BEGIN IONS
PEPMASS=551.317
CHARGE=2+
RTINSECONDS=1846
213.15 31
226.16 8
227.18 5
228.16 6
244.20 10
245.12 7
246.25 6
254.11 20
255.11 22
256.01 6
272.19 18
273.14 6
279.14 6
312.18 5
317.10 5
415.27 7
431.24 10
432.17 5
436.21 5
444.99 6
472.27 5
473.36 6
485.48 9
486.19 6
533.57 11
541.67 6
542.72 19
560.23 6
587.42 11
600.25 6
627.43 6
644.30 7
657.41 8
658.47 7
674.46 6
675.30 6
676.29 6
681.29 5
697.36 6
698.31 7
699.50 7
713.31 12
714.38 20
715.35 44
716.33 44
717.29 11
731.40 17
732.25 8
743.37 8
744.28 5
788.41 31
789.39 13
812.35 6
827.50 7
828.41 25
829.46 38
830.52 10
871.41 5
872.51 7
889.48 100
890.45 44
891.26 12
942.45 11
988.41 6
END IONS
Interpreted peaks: y3 (317.10) | y4 (431.24) | y6 (587.42) | y7 (674.46) | y8 (731.40) | y9 (788.41) | y10 (889.48) | b2 (213.15) | y2-H2O (228.16) | y7-NH3 (657.41) | y8-H2O (713.31) | y8-NH3 (714.38) | y10-H2O (871.41) | y10-NH3 (872.51) | a10 (828.41) | y8 13C (732.25) | y9 13C (789.39) | y10 13C (890.45)
Rank 1: LVTGGSGVNAVK, probability 99%
PTMs: none
Cleavages seen: 7 of 11
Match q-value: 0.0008
Residues the ladder does not order: L1-V2, G7-V8, A10-K12

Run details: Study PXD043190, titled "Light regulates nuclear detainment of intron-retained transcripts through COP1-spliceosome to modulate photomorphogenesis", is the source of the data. The sample originates from Arabidopsis thaliana. The sample: genotype: DCS5 overexpression (YFP tag); treatment: immunoprecipitation bait DCS5 (YFP tag). The protease used was trypsin. The peptide ions were fragmented by HCD; the mass spectrometer was Orbitrap Fusion. Fragment masses are of low resolution, good to about 0.5 m/z.